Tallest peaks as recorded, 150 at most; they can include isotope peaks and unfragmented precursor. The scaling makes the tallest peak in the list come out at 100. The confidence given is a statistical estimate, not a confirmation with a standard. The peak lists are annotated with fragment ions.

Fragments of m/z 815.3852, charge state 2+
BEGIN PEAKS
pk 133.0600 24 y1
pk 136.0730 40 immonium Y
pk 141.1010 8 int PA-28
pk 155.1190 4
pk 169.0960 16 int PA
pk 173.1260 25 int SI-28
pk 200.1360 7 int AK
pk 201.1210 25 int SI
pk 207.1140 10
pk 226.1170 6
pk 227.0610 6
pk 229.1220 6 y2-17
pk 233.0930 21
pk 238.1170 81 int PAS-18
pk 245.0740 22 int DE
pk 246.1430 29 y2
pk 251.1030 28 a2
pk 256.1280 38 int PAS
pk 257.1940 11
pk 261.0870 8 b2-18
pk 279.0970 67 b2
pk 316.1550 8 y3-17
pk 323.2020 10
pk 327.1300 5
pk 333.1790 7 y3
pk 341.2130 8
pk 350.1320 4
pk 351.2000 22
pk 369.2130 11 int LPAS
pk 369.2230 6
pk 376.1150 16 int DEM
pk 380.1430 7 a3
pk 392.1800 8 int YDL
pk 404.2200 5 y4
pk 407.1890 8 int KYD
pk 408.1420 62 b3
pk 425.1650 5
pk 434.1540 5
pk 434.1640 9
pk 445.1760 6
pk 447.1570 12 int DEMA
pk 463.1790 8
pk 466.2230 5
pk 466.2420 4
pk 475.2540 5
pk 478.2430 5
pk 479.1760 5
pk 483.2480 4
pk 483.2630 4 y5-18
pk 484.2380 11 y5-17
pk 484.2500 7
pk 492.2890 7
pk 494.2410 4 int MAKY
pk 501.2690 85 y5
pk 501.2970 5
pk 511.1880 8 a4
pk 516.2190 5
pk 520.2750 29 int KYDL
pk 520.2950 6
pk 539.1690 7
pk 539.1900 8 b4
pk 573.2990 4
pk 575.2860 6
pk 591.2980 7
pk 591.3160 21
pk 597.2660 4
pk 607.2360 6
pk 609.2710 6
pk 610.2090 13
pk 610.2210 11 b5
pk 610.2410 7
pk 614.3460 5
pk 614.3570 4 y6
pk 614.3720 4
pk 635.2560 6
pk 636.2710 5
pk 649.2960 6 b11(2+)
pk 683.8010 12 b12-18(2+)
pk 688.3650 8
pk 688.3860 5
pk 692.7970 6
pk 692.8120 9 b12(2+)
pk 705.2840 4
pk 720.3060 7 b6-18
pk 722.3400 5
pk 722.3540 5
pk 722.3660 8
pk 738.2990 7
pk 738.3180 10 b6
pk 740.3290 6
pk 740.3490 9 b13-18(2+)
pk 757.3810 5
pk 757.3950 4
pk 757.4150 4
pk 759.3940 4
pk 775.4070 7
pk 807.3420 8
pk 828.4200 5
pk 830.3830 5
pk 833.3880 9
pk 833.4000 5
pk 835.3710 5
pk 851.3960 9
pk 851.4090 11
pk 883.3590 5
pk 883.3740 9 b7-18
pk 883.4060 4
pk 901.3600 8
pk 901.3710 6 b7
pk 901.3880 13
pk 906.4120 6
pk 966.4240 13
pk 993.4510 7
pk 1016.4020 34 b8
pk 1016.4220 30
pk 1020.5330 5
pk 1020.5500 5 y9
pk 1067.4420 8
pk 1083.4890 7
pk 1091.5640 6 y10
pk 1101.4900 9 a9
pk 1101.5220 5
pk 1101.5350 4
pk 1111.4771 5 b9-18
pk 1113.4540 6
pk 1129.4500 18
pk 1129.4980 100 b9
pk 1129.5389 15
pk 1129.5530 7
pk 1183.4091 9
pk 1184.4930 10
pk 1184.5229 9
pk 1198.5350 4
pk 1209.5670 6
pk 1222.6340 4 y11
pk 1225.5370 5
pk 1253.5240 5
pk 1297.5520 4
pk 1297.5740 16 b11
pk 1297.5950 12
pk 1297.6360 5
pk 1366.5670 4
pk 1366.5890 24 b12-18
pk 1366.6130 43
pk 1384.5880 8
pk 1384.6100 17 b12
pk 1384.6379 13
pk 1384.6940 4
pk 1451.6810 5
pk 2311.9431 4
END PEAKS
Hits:
1) YDEMAKYDLPASIN (firm, 99%)
Mods: none | Molecular formula: C72H108N16O25S | Monoisotopic mass: 1628.7392 Da | Error: +10.2 ppm | Matched intensity: 58% | Cleavages seen: 12 of 13 | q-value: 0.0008 | Protein's organism: Homo sapiens | Observed mass: 1628.756 Da

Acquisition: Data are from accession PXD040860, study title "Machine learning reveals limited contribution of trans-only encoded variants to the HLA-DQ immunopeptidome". The sample under study is from Homo sapiens. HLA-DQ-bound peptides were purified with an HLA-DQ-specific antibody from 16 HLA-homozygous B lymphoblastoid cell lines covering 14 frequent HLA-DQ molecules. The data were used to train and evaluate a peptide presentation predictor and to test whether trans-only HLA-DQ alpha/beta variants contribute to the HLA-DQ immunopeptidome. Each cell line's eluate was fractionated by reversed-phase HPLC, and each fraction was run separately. Digestion protocol: none (no protease). The experiment used TripleTOF 5600 as its mass spectrometer.